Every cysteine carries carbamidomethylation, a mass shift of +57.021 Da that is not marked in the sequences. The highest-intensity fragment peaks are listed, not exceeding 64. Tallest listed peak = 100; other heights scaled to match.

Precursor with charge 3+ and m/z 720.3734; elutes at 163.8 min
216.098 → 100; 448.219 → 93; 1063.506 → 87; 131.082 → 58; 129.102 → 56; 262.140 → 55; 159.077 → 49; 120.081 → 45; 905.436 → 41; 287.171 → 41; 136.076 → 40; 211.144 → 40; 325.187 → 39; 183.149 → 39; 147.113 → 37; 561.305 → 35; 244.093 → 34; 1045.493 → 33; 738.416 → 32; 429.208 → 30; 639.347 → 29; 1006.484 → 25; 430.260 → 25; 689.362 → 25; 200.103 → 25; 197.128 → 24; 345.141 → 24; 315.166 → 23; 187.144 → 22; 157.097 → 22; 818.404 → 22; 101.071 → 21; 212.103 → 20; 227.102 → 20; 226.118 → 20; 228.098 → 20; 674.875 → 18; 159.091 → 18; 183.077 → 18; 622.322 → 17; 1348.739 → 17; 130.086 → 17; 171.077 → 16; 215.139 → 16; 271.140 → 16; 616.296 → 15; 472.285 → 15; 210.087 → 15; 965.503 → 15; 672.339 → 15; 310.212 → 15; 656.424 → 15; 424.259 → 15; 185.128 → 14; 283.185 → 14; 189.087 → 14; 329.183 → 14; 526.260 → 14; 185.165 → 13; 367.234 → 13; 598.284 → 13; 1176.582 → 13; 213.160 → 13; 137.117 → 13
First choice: SAGVNPLVGSTLGTSEQIWDK (confidence 99%)
Precursor error: +3.6 ppm | Source protein: Dehydrogenase/reductase SDR family member 2, mitochondrial (DHRS2, Q13268) | Observed mass: 2158.098 Da
Identified fragments: 147.113 (y1+ +K); 262.140 (y2+ +D); 448.219 (y3+ +W); 561.305 (y4+ +I); 689.362 (y5+ +Q); 818.404 (y6+ +E); 905.436 (y7+ +S); 1006.484 (y8+ +T); 1063.506 (y9+ +G); 1176.582 (y10+ +L); 159.077 (b2+ +SA); 216.098 (b3+ +G); 315.166 (b4+ +V); 429.208 (b5+ +N); 526.260 (b6+ +P); 639.347 (b7+ +L); 738.416 (b8+ +V); 129.102 (y1-H2O+); 130.086 (y1-NH3+); 672.339 (y5-NH3+); 1045.493 (y9-H2O+); 622.322 (b7-NH3+); 965.503 (b11-H2O+); 131.082 (a2+); 287.171 (a4+); 157.097 (GV internal); 171.077 (ST-H2O internal); 183.149 (PL-CO internal); 185.165 (LV-CO internal); 187.144 (TL-CO internal); 189.087 (ST internal); 197.128 (TL-H2O internal); 211.144 (PL internal); 212.103 (NP internal); 213.160 (LV internal); 215.139 (TL internal); 271.140 (GVN internal); 310.212 (PLV internal); 325.187 (NPL internal); 345.141 (SEQ internal); 367.234 (PLVG internal); 101.071 (imm(Q)); 159.091 (imm(W))

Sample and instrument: Sample from Homo sapiens. The sample: material: breast tumour tissue (FFPE) spiked with super-SILAC mix. The technique used to fragment the peptides was HCD.